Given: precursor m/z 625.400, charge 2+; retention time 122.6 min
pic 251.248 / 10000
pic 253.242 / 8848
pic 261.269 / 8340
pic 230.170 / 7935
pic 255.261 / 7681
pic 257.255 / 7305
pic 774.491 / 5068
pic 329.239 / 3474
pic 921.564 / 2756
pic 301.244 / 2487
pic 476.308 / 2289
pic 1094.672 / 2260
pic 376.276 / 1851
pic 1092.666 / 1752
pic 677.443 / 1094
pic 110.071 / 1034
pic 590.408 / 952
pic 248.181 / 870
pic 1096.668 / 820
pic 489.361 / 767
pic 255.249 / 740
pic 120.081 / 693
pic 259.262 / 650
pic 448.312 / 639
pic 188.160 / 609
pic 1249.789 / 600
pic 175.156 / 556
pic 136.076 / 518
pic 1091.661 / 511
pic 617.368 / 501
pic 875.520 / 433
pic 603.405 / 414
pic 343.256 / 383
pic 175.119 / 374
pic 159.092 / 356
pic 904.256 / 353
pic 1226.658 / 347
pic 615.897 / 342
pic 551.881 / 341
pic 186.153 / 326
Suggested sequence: (+229.16)-VFPSTLK(+229.16)
Probability: 0.99
Modified residues: a TMT 6/10/11-plex tag on the N-terminus and a TMT 6/10/11-plex tag on K7 | Chemical formula: C54[13C]8H102N10[15N]2O14 | Calculated mass: 1248.7848 Da | Share of listed intensity explained: 35% | Backbone bonds with an ion: 6 of 6 | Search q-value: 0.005 | Neutral mass: 1248.785 Da
Matched peaks:
  120.081 imm. F
  230.170 whole tag
  301.244 a1
  329.239 b1
  376.276 y1
  448.312 a2
  476.308 b2
  489.361 y2
  590.408 y3
  677.443 y4
  774.491 y5
  921.564 y6
  1249.789 p

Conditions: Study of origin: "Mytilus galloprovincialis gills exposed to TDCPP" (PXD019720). Source organism: Mytilus galloprovincialis. Sample conditions: run type: fraction series; material: gills; mixed conditions: control, solvent control (acetone) and TDCPP 10 µg/L at 7 and 28 days; extract: high pH reversed-phase peptide fraction; fraction: fraction 8. Enzymatic digestion was performed using trypsin. Spectra from LTQ Orbitrap Elite.